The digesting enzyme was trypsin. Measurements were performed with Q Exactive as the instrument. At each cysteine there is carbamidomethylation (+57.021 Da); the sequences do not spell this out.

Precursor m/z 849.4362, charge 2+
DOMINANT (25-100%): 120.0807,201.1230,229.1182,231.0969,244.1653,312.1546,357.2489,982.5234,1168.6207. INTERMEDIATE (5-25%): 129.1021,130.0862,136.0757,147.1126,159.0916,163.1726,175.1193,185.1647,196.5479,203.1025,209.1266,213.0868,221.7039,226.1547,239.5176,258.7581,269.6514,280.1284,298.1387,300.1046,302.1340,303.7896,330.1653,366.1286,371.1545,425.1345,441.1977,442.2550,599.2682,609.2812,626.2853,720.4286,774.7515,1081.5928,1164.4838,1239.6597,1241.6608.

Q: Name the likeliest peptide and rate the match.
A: DITEASVFDSYILPK
Confidence: 0.99
Lower-ranked matches: none

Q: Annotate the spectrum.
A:
147.1126	y1
244.1653	y2
357.2489	y3
720.4286	y6
982.5234	y8
1081.5928	y9
1168.6207	y10
1239.6597	y11
229.1182	b2
330.1653	b3
129.1021	y1-H2O
130.0862	y1-NH3
226.1547	y2-H2O
312.1546	b3-H2O
441.1977	b4-H2O
599.2682	b6-H2O
201.1230	a2
203.1025	int. TE-CO
213.0868	int. TE-H2O
231.0969	int. TE
302.1340	int. TEA
366.1286	int. DSY
120.0807	imm F
136.0757	imm Y

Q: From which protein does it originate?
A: 40S ribosomal protein S26 (RPS26, A0A671X569), residues 52 to 66.